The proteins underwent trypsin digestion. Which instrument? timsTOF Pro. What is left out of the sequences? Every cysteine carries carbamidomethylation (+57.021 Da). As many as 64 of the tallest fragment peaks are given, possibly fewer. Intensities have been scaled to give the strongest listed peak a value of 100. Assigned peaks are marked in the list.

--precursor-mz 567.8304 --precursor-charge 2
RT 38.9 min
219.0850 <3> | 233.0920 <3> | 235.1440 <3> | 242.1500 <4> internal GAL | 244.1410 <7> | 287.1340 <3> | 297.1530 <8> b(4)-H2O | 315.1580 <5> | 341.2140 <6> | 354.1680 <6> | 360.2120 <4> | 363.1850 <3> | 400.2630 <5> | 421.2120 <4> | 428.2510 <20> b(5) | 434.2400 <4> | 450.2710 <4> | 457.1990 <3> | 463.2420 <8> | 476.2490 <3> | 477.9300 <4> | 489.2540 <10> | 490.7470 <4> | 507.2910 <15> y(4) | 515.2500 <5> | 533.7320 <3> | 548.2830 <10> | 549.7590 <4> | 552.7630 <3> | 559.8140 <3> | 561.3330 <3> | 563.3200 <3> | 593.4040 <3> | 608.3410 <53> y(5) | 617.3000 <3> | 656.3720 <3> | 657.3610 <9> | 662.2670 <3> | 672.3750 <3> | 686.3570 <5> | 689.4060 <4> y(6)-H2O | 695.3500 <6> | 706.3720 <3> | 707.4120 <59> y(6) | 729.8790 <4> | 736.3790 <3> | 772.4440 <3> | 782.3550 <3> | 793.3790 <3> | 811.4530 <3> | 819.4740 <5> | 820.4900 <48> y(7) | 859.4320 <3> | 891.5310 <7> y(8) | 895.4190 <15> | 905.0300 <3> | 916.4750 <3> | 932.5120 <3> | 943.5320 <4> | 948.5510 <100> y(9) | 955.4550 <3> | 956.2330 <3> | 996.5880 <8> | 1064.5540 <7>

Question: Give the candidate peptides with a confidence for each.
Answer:
* SVGALVTFNVK (99%)